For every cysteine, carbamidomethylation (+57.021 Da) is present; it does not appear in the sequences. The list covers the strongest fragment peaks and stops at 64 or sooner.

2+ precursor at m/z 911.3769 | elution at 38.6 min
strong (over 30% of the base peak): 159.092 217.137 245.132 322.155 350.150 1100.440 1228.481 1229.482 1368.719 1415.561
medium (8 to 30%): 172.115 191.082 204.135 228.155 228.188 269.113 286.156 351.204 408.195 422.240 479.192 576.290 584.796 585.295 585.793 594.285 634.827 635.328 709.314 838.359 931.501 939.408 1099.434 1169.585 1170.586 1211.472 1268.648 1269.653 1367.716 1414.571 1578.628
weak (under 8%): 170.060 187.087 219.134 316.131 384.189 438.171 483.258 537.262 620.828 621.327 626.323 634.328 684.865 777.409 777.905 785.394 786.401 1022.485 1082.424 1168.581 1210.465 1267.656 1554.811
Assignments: 204.14 (y(2) +GK); 351.20 (y(3) +F); 422.24 (y(4) +A); 537.26 (y(5) +D); 709.31 (y(7) +DG); 838.36 (y(8) +E); 939.41 (y(9) +T); 1099.43 (y(10) +C); 1414.57 (y(12) +WE); 245.13 (b(2) +MI); 408.20 (b(3) +Y); 594.29 (b(4) +W); 1228.48 (b(9)); 1082.42 (y(10)-NH3); 1211.47 (y(11)-NH3); 1210.47 (b(9)-H2O); 217.14 (a(2)); 316.13 (WE internal); 322.16 (YW-CO internal); 350.15 (YW internal); 479.19 (YWE internal); 159.09 (imm W)
ID: MIYWECTEDGDAFGK
P(correct): 99%
Mods: only the fixed ones; Theoretical neutral mass: 1820.7386 Da; Precursor mass error: +0.4 ppm; Explained intensity: 50%; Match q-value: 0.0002; Protein match: Binder of sperm protein homolog 1 (BSPH1, F7BI87); Species: Equus caballus; Precursor neutral mass: 1820.739 Da; Order not shown by the fragments: M1-I2, G14-K15

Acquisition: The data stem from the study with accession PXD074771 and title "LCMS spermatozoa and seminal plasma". Source species: Equus caballus. Sample details: material: spermatozoa (semen pellet). The sample was digested using trypsin. Measured on Q Exactive HF (HCD).